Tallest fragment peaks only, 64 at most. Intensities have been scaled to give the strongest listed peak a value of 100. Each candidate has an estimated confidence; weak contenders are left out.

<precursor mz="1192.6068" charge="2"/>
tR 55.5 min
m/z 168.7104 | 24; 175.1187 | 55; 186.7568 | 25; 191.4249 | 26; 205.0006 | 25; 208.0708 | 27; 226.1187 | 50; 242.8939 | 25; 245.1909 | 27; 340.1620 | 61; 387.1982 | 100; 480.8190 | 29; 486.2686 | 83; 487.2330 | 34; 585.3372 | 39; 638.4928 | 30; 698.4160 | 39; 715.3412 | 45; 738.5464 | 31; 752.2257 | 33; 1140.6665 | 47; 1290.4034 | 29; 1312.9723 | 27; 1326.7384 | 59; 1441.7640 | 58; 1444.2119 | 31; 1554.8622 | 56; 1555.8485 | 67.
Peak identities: 175.1187: y1 +R, 387.1982: y3 +PD, 486.2686: y4 +V, 585.3372: y5 +V, 698.4160: y6 +I, 1140.6665: y10, 1326.7384: y11 +W, 1441.7640: y12 +D, 1554.8622: y13 +L, 226.1187: int PQ, 340.1620: int PQN, 487.2330: int PQNF, 715.3412: int PQNFLD
Candidate peptides: {"EDVPQNFLDWDTILIVVPDR": "90%"}
Modified residues: none
Theoretical neutral mass: 2383.2060 Da
Error: -2.9 ppm
Share of listed intensity explained: 61%
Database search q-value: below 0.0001
Species: Flavobacterium johnsoniae
Observed mass: 2383.199 Da

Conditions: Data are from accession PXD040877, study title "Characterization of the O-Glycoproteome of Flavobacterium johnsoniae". organism=Flavobacterium johnsoniae UW101. Sample conditions: strain: UW101; extract: SDS-PAGE gel bands, trypsin digest. The digestion used trypsin. Run on Orbitrap Fusion Lumos.